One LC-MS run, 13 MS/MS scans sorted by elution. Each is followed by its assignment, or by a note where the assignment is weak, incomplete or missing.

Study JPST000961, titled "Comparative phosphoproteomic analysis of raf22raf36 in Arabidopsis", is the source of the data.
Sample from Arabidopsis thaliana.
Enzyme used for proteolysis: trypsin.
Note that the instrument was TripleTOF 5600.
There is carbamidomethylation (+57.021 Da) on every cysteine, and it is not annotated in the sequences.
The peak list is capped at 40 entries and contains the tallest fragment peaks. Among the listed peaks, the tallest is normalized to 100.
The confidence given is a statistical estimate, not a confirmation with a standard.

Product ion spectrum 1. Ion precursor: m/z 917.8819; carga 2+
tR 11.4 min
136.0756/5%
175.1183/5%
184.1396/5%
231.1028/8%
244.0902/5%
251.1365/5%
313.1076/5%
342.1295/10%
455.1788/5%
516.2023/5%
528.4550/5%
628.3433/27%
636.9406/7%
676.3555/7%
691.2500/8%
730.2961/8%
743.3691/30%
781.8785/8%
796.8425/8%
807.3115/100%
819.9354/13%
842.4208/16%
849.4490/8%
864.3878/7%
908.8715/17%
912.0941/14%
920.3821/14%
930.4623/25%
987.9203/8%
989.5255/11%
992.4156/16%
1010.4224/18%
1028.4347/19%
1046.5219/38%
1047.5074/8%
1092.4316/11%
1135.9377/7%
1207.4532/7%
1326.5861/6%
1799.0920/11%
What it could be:
- SSSSS(ph)SWGFVDPDLQR | 20%
- SSSS(ph)SSWGFVDPDLQR | 15%
- S(ph)SSSSSWGFVDPDLQR | 15%
- SSSSSS(ph)WGFVDPDLQR | 15%
- anything else | 35%
Peak labels for the first candidate:
m/z 1046.5219: y9
m/z 743.3691: y6
m/z 628.3433: y5
m/z 908.8715: parent-H2O^2
m/z 842.4208: y7
m/z 781.8785: y14-H3PO4^2
m/z 1207.4532: b11
m/z 175.1183: y1
m/z 244.0902: b3-H2O

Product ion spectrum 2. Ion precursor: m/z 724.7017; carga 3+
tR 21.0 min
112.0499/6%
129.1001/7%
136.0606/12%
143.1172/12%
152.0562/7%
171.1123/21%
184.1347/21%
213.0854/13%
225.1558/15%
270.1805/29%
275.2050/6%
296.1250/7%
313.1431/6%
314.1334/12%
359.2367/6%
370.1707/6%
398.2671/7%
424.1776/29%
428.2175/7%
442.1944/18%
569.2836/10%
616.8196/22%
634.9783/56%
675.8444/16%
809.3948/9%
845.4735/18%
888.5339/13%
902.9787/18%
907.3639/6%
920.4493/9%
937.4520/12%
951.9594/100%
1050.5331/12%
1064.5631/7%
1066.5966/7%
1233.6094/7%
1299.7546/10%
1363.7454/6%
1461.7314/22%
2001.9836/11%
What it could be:
- VAVPDTQPLSNPPRT(ph)PM(ox)KK | 85%
- anything else | 15%
Species: Arabidopsis thaliana
Peak labels:
m/z 951.9594: y16^2
m/z 634.9783: y16^3
m/z 270.1805: b3
m/z 1461.7314: y12
m/z 171.1123: b2
m/z 442.1944: int(PDTQ)
m/z 902.9787: y16-H3PO4^2
m/z 143.1172: a2
m/z 314.1334: int(PDT)
m/z 2001.9836: y17
m/z 296.1250: int(PDT-H2O)
m/z 1363.7454: y12-H3PO4
m/z 275.2050: y2

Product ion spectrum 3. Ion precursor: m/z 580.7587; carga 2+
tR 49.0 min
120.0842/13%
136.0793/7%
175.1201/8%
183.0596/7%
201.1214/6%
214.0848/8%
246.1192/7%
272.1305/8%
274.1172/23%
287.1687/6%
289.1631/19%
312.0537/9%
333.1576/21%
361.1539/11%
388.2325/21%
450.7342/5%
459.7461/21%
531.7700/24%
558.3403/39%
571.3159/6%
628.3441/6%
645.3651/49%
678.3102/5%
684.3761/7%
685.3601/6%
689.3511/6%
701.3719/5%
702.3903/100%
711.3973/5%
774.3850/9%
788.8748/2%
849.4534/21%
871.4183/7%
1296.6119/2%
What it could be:
- SGS(ph)FGSGLVNR | 90%
- S(ph)GSFGSGLVNR | 5%
Peak labels for the first candidate:
m/z 702.3903: y7
m/z 645.3651: y6
m/z 558.3403: y5
m/z 531.7700: parent-H3PO4^2
m/z 459.7461: y9-H3PO4^2
m/z 849.4534: y8
m/z 388.2325: y3
m/z 289.1631: y2
m/z 361.1539: b4-H3PO4
m/z 312.0537: b3
m/z 774.3850: b9-H3PO4
m/z 175.1201: y1
m/z 214.0848: b3-H3PO4
m/z 272.1305: y2-NH3
m/z 684.3761: y7-H2O
m/z 628.3441: y6-NH3
m/z 685.3601: y7-NH3

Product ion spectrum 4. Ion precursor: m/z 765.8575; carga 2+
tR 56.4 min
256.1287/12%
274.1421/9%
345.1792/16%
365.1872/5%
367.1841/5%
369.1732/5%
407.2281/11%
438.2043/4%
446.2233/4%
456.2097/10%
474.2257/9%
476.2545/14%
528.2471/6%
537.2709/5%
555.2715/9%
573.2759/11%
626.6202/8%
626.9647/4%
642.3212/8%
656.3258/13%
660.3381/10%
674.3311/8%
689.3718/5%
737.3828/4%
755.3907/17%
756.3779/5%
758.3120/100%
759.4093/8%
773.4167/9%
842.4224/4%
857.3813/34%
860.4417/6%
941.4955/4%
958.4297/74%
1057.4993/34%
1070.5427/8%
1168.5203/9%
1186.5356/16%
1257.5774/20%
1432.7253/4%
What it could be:
- SSVAEVTVPSS(ph)PYK | 90%
- SSVAEVTVPS(ph)SPYK | 5%
Peak labels for the first candidate:
m/z 758.3120: y6
m/z 958.4297: y8
m/z 1057.4993: y9
m/z 857.3813: y7
m/z 1257.5774: y11
m/z 755.3907: b8-H2O
m/z 345.1792: b4
m/z 1186.5356: y10
m/z 476.2545: y4-H3PO4
m/z 656.3258: b7-H2O
m/z 256.1287: b3-H2O
m/z 407.2281: y3
m/z 456.2097: b5-H2O
m/z 660.3381: y6-H3PO4
m/z 274.1421: b3
m/z 474.2257: b5
m/z 773.4167: b8
m/z 1168.5203: y10-H2O
m/z 555.2715: b6-H2O
m/z 759.4093: y7-H3PO4
m/z 674.3311: b7
m/z 860.4417: y8-H3PO4
m/z 446.2233: a5

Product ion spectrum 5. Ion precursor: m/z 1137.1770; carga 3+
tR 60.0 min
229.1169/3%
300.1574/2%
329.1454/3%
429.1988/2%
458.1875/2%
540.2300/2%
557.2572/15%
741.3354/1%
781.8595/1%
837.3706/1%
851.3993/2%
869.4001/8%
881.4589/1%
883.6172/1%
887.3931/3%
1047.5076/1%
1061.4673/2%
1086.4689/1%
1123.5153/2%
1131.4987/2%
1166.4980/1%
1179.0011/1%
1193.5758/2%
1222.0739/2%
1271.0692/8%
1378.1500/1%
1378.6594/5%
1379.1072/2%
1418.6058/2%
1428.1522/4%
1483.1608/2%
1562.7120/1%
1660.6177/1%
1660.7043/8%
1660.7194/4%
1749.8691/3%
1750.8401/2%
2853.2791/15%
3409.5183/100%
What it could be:
- VEAEQPSQPAQSQQQLPEGYS(ph)PIHSSEYSK | 90%
Species: Arabidopsis thaliana
Peak labels:
m/z 3409.5183: parent
m/z 557.2572: b5
m/z 2853.2791: y25
m/z 869.4001: b8
m/z 1660.7043: y14
m/z 1271.0692: y22^2
m/z 1749.8691: b16
m/z 329.1454: int(AEQ)
m/z 229.1169: b2
m/z 887.3931: y15^2
m/z 429.1988: b4
m/z 300.1574: b3
m/z 1222.0739: y22-H3PO4^2
m/z 1131.4987: parent-NH3^3
m/z 1418.6058: y25-NH3^2
m/z 458.1875: int(EAEQ)
m/z 540.2300: b5-NH3
m/z 851.3993: b8-H2O
m/z 1047.5076: y9
m/z 741.3354: b7
m/z 837.3706: y7
m/z 1562.7120: y14-H3PO4
m/z 1378.1500: y25-H3PO4^2
m/z 781.8595: y14-H3PO4^2

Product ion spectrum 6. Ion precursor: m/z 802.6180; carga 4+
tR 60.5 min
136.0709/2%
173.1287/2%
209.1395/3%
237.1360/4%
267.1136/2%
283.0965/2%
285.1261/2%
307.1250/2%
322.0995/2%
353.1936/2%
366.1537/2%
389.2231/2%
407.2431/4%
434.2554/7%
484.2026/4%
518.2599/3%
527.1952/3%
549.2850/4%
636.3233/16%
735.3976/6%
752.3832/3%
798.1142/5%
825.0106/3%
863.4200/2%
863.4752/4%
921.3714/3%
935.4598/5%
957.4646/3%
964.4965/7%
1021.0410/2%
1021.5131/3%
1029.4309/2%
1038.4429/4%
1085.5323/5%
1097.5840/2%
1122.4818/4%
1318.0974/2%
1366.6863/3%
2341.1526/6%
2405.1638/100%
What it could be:
- TDGSTT(ph)PAYAHGQHHSIFSPATGAVSDSSLK | 30%
- TDGSTTPAY(ph)AHGQHHSIFSPATGAVSDSSLK | 20%
- TDGS(ph)TTPAYAHGQHHSIFSPATGAVSDSSLK | 10%
- T(ph)DGSTTPAYAHGQHHSIFSPATGAVSDSSLK | 10%
- anything else | 30%
Peak labels for the first candidate:
m/z 636.3233: y6
m/z 434.2554: y4
m/z 964.4965: y10
m/z 735.3976: y7
m/z 798.1142: parent-H2O^4
m/z 1122.4818: b21^2
m/z 1038.4429: b19^2
m/z 549.2850: y5
m/z 825.0106: b24^3
m/z 518.2599: y11^2
m/z 1366.6863: y14
m/z 921.3714: b17^2
m/z 1029.4309: b19-H2O^2

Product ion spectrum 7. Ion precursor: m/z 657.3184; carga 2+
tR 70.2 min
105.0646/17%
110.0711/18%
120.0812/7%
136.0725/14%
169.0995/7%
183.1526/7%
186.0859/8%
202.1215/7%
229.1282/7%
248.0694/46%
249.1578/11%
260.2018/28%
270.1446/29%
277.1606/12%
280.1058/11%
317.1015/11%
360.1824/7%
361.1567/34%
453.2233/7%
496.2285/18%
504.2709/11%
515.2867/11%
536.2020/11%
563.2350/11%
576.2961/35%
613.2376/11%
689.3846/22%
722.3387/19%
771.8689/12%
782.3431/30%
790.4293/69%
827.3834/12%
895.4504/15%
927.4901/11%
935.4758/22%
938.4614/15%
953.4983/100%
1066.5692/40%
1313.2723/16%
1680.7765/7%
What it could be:
- SCLYTISNDIK | 90%
Species: Arabidopsis thaliana
Peak labels:
m/z 953.4983: y8
m/z 790.4293: y7
m/z 248.0694: b2
m/z 1066.5692: y9
m/z 576.2961: y5
m/z 361.1567: b3
m/z 260.2018: y2
m/z 689.3846: y6
m/z 935.4758: y8-H2O

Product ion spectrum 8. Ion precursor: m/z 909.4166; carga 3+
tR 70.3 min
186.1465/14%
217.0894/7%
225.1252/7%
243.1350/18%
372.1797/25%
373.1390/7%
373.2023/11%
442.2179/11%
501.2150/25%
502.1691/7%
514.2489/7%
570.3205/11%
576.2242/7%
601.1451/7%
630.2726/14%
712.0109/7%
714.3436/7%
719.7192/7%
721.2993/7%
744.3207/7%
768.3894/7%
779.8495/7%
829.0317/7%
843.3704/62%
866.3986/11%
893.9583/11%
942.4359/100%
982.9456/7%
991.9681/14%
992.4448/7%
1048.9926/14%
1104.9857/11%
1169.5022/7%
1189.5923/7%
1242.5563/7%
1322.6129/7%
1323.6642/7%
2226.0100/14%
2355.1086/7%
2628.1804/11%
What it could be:
- (ac)-SIEEENVPTTVDSGAADTTVKS(ph)PEK | 85%
- anything else | 15%
Peak labels:
m/z 942.4359: y18^2
m/z 843.3704: b7
m/z 372.1797: b3
m/z 501.2150: b4
m/z 243.1350: b2
m/z 630.2726: b5
m/z 991.9681: y19^2
m/z 1048.9926: y20^2
m/z 2226.0100: y21
m/z 373.2023: y3
m/z 570.3205: y5-H3PO4
m/z 866.3986: y24^3
m/z 1104.9857: y21-NH3^2
m/z 225.1252: b2-H2O
m/z 514.2489: int(PTTVD)
m/z 982.9456: y19-H2O^2
m/z 1169.5022: y22-NH3^2
m/z 1242.5563: y23^2

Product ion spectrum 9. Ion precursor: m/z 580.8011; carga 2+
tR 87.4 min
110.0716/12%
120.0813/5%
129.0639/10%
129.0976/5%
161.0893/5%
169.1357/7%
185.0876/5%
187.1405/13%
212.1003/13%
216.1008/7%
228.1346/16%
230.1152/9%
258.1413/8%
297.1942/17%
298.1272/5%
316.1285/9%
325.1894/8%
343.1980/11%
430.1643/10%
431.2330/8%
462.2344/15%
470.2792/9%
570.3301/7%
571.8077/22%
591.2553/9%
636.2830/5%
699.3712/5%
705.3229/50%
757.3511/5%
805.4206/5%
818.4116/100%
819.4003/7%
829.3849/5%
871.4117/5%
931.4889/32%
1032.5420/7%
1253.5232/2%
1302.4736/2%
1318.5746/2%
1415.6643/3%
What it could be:
- GATILNEWEK | 99%
Peak labels:
m/z 818.4116: y6
m/z 705.3229: y5
m/z 931.4889: y7
m/z 228.1346: int(LN)
m/z 462.2344: y3
m/z 212.1003: b3-H2O
m/z 343.1980: b4
m/z 129.0639: b2
m/z 230.1152: b3
m/z 316.1285: int(EW)
m/z 258.1413: y2-H2O
m/z 325.1894: b4-H2O
m/z 570.3301: b6
m/z 1032.5420: y8
m/z 699.3712: b7

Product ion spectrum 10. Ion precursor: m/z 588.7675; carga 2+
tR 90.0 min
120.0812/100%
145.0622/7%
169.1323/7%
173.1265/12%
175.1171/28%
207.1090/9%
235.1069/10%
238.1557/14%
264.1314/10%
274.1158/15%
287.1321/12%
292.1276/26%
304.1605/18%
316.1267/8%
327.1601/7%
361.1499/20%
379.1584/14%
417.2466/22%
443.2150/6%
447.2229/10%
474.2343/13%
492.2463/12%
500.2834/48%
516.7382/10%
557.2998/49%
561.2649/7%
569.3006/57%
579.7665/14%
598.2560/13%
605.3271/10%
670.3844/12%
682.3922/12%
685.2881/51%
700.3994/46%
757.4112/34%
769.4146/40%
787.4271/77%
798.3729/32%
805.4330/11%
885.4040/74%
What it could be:
- SGFSLST(ph)IER | 98%
Peak labels:
m/z 120.0812: immonium F
m/z 787.4271: y7-H3PO4
m/z 885.4040: y7
m/z 685.2881: y5
m/z 500.2834: y4-H3PO4
m/z 700.3994: y6-H3PO4
m/z 798.3729: y6
m/z 175.1171: y1
m/z 292.1276: b3
m/z 417.2466: y3
m/z 361.1499: b4-H2O
m/z 304.1605: y2
m/z 274.1158: b3-H2O
m/z 579.7665: parent-H2O^2
m/z 379.1584: b4
m/z 474.2343: b5-H2O
m/z 598.2560: y4
m/z 287.1321: y2-NH3
m/z 492.2463: b5
m/z 235.1069: int(FS)
m/z 264.1314: a3
m/z 516.7382: y8^2
m/z 145.0622: b2
m/z 561.2649: b6-H2O

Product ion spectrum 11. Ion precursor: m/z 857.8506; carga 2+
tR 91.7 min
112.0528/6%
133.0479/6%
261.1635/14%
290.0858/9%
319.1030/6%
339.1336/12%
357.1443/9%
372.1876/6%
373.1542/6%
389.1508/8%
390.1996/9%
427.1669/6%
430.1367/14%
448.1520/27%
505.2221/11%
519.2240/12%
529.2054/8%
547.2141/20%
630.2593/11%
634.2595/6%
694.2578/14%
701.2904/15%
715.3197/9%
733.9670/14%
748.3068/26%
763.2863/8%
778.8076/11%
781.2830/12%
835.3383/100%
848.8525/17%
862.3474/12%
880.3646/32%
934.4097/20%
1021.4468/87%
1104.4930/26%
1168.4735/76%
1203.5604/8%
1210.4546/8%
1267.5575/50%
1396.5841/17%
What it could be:
- TGCEVM(ox)SVSNEDENK | 99%
Peak labels:
m/z 835.3383: y7
m/z 1021.4468: y9
m/z 1168.4735: y10
m/z 1267.5575: y11
m/z 880.3646: b8
m/z 448.1520: b4
m/z 748.3068: y6
m/z 547.2141: b5
m/z 934.4097: y8
m/z 848.8525: parent-H2O^2
m/z 1396.5841: y12
m/z 694.2578: b6
m/z 430.1367: b4-H2O
m/z 781.2830: b7
m/z 519.2240: a5
m/z 862.3474: b8-H2O
m/z 505.2221: y4
m/z 778.8076: y13^2
m/z 390.1996: y3
m/z 529.2054: b5-H2O
m/z 763.2863: b7-H2O
m/z 1210.4546: b11
m/z 634.2595: y5
m/z 319.1030: b3
m/z 372.1876: y3-H2O

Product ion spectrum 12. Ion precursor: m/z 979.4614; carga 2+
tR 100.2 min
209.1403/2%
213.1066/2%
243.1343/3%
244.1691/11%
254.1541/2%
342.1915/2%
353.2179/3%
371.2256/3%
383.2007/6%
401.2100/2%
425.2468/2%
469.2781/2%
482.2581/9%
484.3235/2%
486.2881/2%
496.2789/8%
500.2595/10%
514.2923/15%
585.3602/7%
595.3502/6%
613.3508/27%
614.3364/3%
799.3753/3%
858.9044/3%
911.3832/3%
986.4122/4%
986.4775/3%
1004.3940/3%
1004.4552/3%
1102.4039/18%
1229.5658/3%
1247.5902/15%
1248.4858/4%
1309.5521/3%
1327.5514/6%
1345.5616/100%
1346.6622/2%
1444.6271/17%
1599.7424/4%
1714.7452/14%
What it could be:
- LELSAVPSSYS(ph)SGQLDPK | 45%
- LELSAVPSSYSS(ph)GQLDPK | 40%
- anything else | 15%
Species: Arabidopsis thaliana
Peak labels for the first candidate:
m/z 1345.5616: y12
m/z 613.3508: b6
m/z 1444.6271: y13
m/z 1247.5902: y12-H3PO4
m/z 514.2923: b5
m/z 1714.7452: b16
m/z 244.1691: y2
m/z 496.2789: b5-H2O
m/z 585.3602: a6
m/z 595.3502: b6-H2O
m/z 1327.5514: y12-H2O
m/z 1599.7424: b15
m/z 243.1343: b2
m/z 371.2256: int(LSAV)
m/z 911.3832: y8
m/z 1346.6622: y13-H3PO4
m/z 425.2468: b4-H2O
m/z 486.2881: a5

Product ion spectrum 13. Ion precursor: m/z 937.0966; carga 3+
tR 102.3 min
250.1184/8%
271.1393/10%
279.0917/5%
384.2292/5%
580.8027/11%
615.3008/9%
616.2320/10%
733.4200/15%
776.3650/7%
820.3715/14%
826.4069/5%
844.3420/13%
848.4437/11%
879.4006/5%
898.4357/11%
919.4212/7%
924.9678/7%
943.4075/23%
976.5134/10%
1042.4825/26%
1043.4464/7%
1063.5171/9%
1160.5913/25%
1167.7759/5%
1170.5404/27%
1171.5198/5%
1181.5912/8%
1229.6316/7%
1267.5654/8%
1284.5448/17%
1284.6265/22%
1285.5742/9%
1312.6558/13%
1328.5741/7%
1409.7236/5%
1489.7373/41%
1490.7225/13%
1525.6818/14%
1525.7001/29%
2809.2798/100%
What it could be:
- FTDHDLDVVQNPTS(ph)PSQDSSSLALR | 95%
- FTDHDLDVVQNPT(ph)SPSQDSSSLALR | 5%
Peak labels for the first candidate:
m/z 2809.2798: parent
m/z 1170.5404: b10
m/z 1042.4825: b9
m/z 1160.5913: y11
m/z 943.4075: b8
m/z 733.4200: y7
m/z 1525.6818: y14
m/z 820.3715: y15^2
m/z 844.3420: b7
m/z 848.4437: y8
m/z 580.8027: y11^2
m/z 616.2320: b5
m/z 976.5134: y9
m/z 615.3008: y12-H3PO4^2
m/z 1063.5171: y10
m/z 1267.5654: b11-NH3
m/z 776.3650: b14-H3PO4^2
m/z 1229.6316: y12-H3PO4